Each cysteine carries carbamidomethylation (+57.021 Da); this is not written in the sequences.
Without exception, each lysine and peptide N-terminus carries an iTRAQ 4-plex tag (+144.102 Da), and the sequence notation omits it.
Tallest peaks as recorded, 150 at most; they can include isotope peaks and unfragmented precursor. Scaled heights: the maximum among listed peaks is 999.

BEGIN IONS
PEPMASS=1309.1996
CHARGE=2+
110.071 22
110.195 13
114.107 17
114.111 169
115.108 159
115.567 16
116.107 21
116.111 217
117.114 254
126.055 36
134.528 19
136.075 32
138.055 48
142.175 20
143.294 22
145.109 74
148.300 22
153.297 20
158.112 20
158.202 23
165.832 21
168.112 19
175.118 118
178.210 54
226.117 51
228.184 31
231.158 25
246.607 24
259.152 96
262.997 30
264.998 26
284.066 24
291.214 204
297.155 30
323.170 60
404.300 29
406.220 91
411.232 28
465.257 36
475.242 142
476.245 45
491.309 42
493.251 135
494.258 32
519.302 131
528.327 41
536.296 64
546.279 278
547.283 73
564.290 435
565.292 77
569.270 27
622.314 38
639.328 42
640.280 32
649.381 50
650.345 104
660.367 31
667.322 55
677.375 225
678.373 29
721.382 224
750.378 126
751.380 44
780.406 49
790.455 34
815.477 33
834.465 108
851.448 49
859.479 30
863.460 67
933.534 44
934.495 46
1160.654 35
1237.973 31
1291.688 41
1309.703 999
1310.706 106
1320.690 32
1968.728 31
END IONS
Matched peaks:
291.214 y1 +K
622.314 y4 +SED
750.378 y6 +GA
863.460 y7 +I
934.495 y8 +A
1160.654 y10 +IL
1320.690 y11 +C
259.152 b1 +N
406.220 b2 +F
493.251 b3 +S
564.290 b4 +A
677.375 b5 +I
790.455 b6 +I
475.242 b3-H2O
546.279 b4-H2O
231.158 a1
465.257 a3
536.296 a4
649.381 a5
226.117 int(PQ)
297.155 int(PQA)
323.170 int(PPQ)
667.322 int(PPQACI)
145.109 intact tag
114.107 tag reporter
114.111 tag reporter
115.108 tag reporter
116.107 tag reporter
116.111 tag reporter
117.114 tag reporter
476.245 b3-H2O isotope
494.258 b3 isotope
547.283 b4-H2O isotope
565.292 b4 isotope
678.373 b5 isotope
751.380 y6 isotope
First choice: NFSAIINPPQACILAIGASEDK (very strong)
Mods: only the fixed ones
Calculated mass: 2616.3825 Da
From protein: Dihydrolipoyllysine-residue acetyltransferase component of pyruvate dehydrogenase complex, mitochondrial (Dlat, Q8BMF4)
Position in protein: 570-591
Precursor neutral mass: 2616.385 Da
Order taken from the database: N7-A11, G17-A18, S19-D21

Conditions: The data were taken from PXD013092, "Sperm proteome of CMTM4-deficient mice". Species sampled: Mus musculus. Conditions of this sample: material: sperm; itraq mix: Cmtm4 knockout and wild type. Enzymatic digestion was performed using trypsin. The mass spectrometer was Q Exactive.